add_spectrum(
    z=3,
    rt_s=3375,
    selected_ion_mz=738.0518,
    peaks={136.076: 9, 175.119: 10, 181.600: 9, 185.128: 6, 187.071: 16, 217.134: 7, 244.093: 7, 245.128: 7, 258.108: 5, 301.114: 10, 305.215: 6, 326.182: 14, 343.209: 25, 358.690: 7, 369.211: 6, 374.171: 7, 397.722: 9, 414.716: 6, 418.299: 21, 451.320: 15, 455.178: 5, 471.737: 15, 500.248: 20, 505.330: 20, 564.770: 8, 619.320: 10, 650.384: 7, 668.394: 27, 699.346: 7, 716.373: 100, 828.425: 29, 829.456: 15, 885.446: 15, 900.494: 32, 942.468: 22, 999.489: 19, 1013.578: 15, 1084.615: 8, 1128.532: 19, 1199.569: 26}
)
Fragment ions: {"y1": 175.119, "y3": 343.209, "y5": 619.320, "y6": 716.373, "y6(2+)": 358.690, "y7": 829.456, "y8": 900.494, "y9": 1013.578, "y10": 1084.615, "b1": 418.299, "b2": 505.330, "b3": 668.394, "b4": 828.425, "b5": 885.446, "b6": 942.468, "b7": 999.489, "b8": 1128.532, "b9": 1199.569, "y3-NH3": 326.182, "y6-NH3": 699.346, "b3-H2O": 650.384, "int(AL)": 185.128, "int(GE)": 187.071, "int(PF-CO)": 217.134, "int(GGE)": 244.093, "int(PF)": 245.128, "int(GEA)": 258.108, "int(GGGE)": 301.114, "int(PFE)": 374.171, "imm Y": 136.076, "whole tag": 305.215}
Top hit: (+304.21)-LSYC(+57.02)GGGEALAIPFEPAR
Estimated probability: 99%
Could also be: none found
Elemental formula: C93[13C]7H155N23[15N]2O29S
Matched intensity: 85%
Bond coverage: 15 of 17
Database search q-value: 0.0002
Protein's organism: Mus musculus

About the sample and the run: Organism(s): Mus musculus. The sample was digested using trypsin. MS2 spectra: HCD, acquired on Orbitrap Eclipse.